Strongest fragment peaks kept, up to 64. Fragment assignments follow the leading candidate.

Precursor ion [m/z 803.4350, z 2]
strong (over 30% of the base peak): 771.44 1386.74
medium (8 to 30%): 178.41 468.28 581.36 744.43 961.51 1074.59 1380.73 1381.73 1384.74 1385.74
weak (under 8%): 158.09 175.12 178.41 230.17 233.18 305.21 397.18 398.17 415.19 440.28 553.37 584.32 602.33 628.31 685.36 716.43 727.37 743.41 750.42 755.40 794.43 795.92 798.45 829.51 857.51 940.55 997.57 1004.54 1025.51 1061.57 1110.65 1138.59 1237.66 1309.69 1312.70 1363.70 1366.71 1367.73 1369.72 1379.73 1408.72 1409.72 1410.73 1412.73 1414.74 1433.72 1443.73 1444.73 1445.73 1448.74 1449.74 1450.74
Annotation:
175.12 → y1
602.33 → y5
1025.51 → y8
1138.59 → y9
468.28 → b1
581.36 → b2
744.43 → b3
857.51 → b4
1004.54 → b5
1061.57 → b6
158.09 → y1-NH3
415.19 → y3-NH3
584.32 → y5-H2O
685.36 → y6-CH4SO
798.45 → y7-CH4SO
961.51 → y8-CH4SO
1074.59 → y9-CH4SO
940.55 → b5-CH4SO
997.57 → b6-CH4SO
1110.65 → b7-CH4SO
440.28 → a1
553.37 → a2
716.43 → a3
829.51 → a4
771.44 → prec-CH4SO²⁺
794.43 → prec-H2O²⁺
305.21 → intact tag
Possible peptides:
#1 (tmtpro)-YIYIM(ox)GIQER - 0.99
Modifications: a TMTpro tag on the N-terminus and oxidation on M5
Explained intensity: 48%
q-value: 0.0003
Taxon: Homo sapiens
Precursor neutral mass: 1604.855 Da
Residues whose order the peaks leave open: I7-E9

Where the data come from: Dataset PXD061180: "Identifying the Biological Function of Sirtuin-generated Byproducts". The sample was prepared from Homo sapiens. Digestion of the proteins employed trypsin. Precursors were fragmented using HCD; instrument: Orbitrap Fusion Lumos.